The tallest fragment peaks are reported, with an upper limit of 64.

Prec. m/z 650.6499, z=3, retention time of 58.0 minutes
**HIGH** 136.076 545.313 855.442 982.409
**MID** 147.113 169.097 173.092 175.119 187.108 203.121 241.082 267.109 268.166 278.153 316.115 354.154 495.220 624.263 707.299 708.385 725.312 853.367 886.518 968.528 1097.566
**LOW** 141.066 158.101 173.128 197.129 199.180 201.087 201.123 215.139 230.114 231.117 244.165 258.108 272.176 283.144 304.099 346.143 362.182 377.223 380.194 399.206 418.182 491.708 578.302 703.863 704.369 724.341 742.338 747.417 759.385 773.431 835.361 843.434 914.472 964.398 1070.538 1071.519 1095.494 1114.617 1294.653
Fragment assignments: y1 +K at 147.113, y2 +M at 278.153, y3 +V at 377.223, y5 +PA at 545.313, y6 +Y at 708.385, y7 +F at 855.442, y8 +I at 968.528, y9 +E at 1097.566, b2 +HE at 267.109, b3 +I at 380.194, b4 +D at 495.220, b5 +E at 624.263, b6 +T at 725.312, b7 +Q at 853.367, b8 +E at 982.409, b8++ at 491.708, b9 +I at 1095.494, b3-H2O at 362.182, b6-H2O at 707.299, b6-H2O++ at 354.154, b7-H2O at 835.361, b7-H2O++ at 418.182, b8-H2O at 964.398, int(PA) at 169.097, int(VM-CO) at 203.121, int(TQ) at 230.114, int(VM) at 231.117, int(QE) at 258.108, int(PAV) at 268.166, int(PAVM) at 399.206, imm Y at 136.076
Likeliest peptide: HEIDETQEIFYPAVMK
Chance of being right: 99%
PTMs: none
Calculated mass: 1948.9241 Da
Mass error: +1.9 ppm
Cleavages seen: 13 of 15
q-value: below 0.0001
Residues the ladder does not order: H1-E2, P12-A13

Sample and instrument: The sample was prepared from Maribacter sp. MAR_2009_72. Recorded for this sample: strain: MAR_2009_72 (DSM 29384); material: cells; medium: HaHa_100V with 0.3 g/L casamino acids; treatment: galactose; dose: 2 g/L; time: harvest at OD600 0.25. Protein digestion was performed with trypsin. Tandem mass spectra were obtained on Q Exactive HF by means of HCD fragmentation.